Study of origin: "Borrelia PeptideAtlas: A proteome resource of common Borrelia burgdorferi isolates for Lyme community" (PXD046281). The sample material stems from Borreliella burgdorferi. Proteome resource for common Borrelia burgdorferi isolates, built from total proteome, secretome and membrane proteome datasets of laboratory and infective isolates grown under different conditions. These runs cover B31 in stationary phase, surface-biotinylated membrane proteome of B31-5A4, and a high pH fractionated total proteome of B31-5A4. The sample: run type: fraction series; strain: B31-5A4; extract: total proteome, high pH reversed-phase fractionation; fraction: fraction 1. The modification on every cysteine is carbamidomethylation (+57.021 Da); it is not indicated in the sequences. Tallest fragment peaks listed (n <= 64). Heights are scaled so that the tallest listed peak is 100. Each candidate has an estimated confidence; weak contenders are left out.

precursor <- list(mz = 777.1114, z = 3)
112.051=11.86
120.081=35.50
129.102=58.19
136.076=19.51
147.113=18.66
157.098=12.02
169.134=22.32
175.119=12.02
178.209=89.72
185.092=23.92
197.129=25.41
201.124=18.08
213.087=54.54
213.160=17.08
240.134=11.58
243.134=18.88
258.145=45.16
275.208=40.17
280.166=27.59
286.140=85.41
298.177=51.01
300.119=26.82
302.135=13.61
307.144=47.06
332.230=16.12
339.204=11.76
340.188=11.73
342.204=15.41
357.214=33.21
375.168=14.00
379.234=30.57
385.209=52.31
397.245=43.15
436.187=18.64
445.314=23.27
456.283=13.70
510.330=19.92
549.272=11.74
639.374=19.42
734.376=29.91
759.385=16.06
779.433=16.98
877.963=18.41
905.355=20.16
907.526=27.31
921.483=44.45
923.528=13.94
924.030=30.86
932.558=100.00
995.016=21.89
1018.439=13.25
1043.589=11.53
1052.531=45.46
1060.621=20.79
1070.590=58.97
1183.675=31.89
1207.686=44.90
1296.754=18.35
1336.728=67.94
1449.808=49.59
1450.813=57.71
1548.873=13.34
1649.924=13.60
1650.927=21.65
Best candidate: N[Deamidated]GIVVPVTVIEFQPNYIIGKK
Chance of being right: 0.99
Mods: deamidation on N1
Calculated mass: 2328.3093 Da
Mass error: +1.3 ppm
Measured neutral mass: 2328.312 Da
Fragment annotation:
- 932.558: y8
- 286.140: b3
- 1336.728: y11
- 129.102: y1-H2O
- 1450.813: y12 isotope
- 385.209: b4
- 298.177: internal PVT
- 1449.808: y12
- 258.145: a3
- 1207.686: y10
- 397.245: internal VPVT
- 275.208: y2
- 120.081: F immonium
- 357.214: a4
- 280.166: internal PVT-H2O
- 445.314: y4
- 1650.927: y14 isotope
- 1060.621: y9
- 510.330: internal PVTVI
- 136.076: Y immonium
- 639.374: internal PVTVIE
- 147.113: y1
- 332.230: y3
- 342.204: internal VIE
- 375.168: internal PNY
- 923.528: y16++
- 1649.924: y14
- 1548.873: y13
- 1043.589: y9-NH3